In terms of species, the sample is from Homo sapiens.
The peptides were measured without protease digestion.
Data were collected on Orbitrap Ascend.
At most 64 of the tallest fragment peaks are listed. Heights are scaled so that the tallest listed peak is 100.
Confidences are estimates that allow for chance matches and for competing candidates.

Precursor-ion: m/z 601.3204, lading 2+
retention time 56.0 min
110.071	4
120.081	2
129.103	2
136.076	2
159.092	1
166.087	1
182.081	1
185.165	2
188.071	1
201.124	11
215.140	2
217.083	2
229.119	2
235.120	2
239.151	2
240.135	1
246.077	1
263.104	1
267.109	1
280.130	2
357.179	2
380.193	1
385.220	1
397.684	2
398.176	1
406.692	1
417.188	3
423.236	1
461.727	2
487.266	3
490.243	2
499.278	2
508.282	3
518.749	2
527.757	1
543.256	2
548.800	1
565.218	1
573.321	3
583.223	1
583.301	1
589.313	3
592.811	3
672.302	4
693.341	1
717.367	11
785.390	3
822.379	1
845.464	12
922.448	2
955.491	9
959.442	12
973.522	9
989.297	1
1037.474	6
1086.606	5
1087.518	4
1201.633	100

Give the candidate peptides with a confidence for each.
* DIQKQVREW, probability 0.99

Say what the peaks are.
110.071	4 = unassigned
120.081	2 = unassigned
129.103	2 = unassigned
136.076	2 = unassigned
159.092	1 = imm W
166.087	1 = unassigned
182.081	1 = unassigned
185.165	2 = unassigned
188.071	1 = unassigned
201.124	11 = a2
215.140	2 = unassigned
217.083	2 = unassigned
229.119	2 = b2
235.120	2 = unassigned
239.151	2 = unassigned
240.135	1 = unassigned
246.077	1 = unassigned
263.104	1 = unassigned
267.109	1 = unassigned
280.130	2 = unassigned
357.179	2 = b3
380.193	1 = unassigned
385.220	1 = QKQ internal
397.684	2 = unassigned
398.176	1 = unassigned
406.692	1 = unassigned
417.188	3 = unassigned
423.236	1 = y6^2
461.727	2 = unassigned
487.266	3 = y7^2
490.243	2 = y3
499.278	2 = b8^2
508.282	3 = unassigned
518.749	2 = unassigned
527.757	1 = unassigned
543.256	2 = unassigned
548.800	1 = unassigned
565.218	1 = unassigned
573.321	3 = unassigned
583.223	1 = unassigned
583.301	1 = unassigned
589.313	3 = y4
592.811	3 = p-NH3^2
672.302	4 = unassigned
693.341	1 = unassigned
717.367	11 = y5
785.390	3 = unassigned
822.379	1 = unassigned
845.464	12 = y6
922.448	2 = unassigned
955.491	9 = unassigned
959.442	12 = unassigned
973.522	9 = y7
989.297	1 = unassigned
1037.474	6 = unassigned
1086.606	5 = y8
1087.518	4 = unassigned
1201.633	100 = p
Probably mixed in: LEHEYIHNF (2+), giving 166.087 (y1), 280.130 (y2), 380.193 (b3), 417.188 (y3), 672.302 (b5), 693.341 (y5), 785.390 (b6), 822.379 (y6), 922.448 (b7), 959.442 (y7)